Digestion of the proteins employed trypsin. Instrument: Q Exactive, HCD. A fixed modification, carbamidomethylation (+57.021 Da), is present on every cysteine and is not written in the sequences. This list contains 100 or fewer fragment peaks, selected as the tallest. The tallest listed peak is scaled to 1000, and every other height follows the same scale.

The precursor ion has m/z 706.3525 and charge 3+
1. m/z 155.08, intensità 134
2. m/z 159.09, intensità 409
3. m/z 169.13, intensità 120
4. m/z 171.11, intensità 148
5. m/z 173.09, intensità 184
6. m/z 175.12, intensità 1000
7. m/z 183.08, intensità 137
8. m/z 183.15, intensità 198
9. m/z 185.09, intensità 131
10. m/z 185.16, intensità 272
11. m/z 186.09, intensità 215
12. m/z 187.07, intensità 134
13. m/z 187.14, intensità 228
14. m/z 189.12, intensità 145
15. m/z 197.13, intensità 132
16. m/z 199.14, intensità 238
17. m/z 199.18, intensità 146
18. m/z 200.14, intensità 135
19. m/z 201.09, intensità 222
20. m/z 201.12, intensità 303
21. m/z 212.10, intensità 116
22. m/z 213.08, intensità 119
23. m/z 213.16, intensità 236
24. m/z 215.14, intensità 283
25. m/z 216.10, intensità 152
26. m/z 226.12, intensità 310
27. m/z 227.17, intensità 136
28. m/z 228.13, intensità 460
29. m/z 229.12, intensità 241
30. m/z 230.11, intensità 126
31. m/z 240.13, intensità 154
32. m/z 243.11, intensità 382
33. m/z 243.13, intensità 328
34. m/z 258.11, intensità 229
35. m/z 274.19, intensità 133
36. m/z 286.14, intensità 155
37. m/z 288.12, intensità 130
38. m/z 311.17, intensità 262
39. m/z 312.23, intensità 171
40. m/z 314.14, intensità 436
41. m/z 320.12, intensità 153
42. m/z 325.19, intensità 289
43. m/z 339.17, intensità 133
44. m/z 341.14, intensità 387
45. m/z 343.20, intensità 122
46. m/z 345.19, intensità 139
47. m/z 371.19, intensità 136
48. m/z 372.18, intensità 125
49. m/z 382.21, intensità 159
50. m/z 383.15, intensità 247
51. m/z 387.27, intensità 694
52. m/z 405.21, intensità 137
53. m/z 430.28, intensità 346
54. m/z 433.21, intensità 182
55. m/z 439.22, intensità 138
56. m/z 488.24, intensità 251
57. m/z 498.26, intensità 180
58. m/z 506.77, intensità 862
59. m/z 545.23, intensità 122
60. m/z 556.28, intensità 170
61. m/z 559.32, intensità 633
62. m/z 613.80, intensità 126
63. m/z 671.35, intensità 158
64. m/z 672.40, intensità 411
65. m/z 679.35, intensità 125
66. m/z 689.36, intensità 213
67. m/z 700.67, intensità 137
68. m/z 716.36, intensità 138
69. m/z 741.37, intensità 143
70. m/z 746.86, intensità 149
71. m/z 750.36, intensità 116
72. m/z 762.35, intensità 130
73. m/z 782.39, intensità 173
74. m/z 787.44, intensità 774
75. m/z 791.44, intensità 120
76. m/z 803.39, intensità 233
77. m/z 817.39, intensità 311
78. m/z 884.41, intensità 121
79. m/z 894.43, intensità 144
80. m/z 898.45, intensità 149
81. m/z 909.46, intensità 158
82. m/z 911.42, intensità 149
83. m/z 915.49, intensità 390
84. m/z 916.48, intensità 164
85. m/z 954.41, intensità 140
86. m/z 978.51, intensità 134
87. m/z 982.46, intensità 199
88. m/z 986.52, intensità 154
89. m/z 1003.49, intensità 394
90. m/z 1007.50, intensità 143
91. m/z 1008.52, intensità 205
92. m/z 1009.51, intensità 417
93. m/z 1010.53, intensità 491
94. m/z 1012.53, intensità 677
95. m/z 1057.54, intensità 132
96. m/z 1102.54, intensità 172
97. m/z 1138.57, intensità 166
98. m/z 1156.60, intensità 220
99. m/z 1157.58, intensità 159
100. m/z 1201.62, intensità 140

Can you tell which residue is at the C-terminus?
That is arginine (R).

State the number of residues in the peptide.
It has 20 residues.

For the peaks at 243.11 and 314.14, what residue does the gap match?
Peak-to-peak difference 71.03; matches alanine (A), residue mass 71.04.

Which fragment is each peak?
mz,ion
175.12,y1 +R
274.19,y2 +V
430.28,y4 +GV
559.32,y5 +E
672.40,y6 +I
787.44,y7 +D
915.49,y8 +Q
1012.53,y9 +P
506.77,y9(2+)
1156.60,y11 +GS
243.11,b3 +AGN
314.14,b4 +A
556.28,b6 +IE
898.45,y8-NH3
498.26,y9-NH3(2+)
1138.57,y11-H2O
341.14,internal PQD
372.18,internal IEE

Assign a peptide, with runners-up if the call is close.
AGNAIEELYGSPQDIEGVVR, probability 99%

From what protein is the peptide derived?
alpha-glucan, water dikinase (LOC104225269, A0A1U7W5M0, Nicotiana sylvestris), residues 1464 to 1483; the same sequence is also encoded elsewhere (other genes: 2).

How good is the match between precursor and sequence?
From the calculated m/z, 706.3552, an error of -3.8 ppm follows.

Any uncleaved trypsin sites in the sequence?
Zero missed sites.

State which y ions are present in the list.
y1, y2, y4, y5, y6, y7, y8, y9 and y11.